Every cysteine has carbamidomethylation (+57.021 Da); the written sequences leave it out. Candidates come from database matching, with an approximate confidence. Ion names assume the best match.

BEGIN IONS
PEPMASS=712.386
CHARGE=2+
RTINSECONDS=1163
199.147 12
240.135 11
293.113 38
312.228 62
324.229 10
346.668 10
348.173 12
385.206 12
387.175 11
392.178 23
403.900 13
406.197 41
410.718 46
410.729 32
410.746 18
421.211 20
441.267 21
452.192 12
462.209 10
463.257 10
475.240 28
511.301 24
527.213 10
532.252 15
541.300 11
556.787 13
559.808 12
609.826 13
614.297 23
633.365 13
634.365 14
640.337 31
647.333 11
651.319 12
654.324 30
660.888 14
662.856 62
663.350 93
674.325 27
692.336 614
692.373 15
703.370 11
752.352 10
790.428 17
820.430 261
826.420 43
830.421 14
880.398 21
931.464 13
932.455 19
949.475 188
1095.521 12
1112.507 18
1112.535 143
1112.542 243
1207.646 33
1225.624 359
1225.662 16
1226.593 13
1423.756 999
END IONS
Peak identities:
m/z 692.336: y6
m/z 346.668: y6(2+)
m/z 820.430: y7
m/z 410.718: y7(2+)
m/z 949.475: y8
m/z 475.240: y8(2+)
m/z 1112.535: y9
m/z 1225.624: y10
m/z 662.856: y11(2+)
m/z 199.147: b2
m/z 312.228: b3
m/z 674.325: y6-H2O
m/z 931.464: y8-H2O
m/z 932.455: y8-NH3
m/z 1095.521: y9-NH3
m/z 654.324: y11-NH3(2+)
m/z 703.370: precursor-H2O(2+)
m/z 1423.756: precursor
m/z 293.113: internal-YE
m/z 406.197: internal-IYE
m/z 421.211: internal-YEK
Peptide: VVIYEKPSFEGR - 99%
Mods: none; Elemental formula: C66H102N16O19; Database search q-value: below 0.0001; Protein: Crystallin beta-gamma domain containing 1 (Crybg1, A0A0G2JG52); Protein's organism: Mus musculus; Neutral mass: 1422.757 Da; Order not shown by the fragments: P7-R12

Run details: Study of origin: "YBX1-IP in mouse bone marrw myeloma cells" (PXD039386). Source species: Mus musculus. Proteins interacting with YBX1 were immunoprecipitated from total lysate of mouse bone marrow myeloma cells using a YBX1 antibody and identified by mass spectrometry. Sample details: material: bone marrow myeloma cells; treatment: immunoprecipitation with anti-YBX1 antibody; extract: YBX1 immunoprecipitate, in-gel trypsin digest. Enzymatic digestion was performed using trypsin. Peptides were fragmented with CID and the spectra were recorded on Q Exactive HF.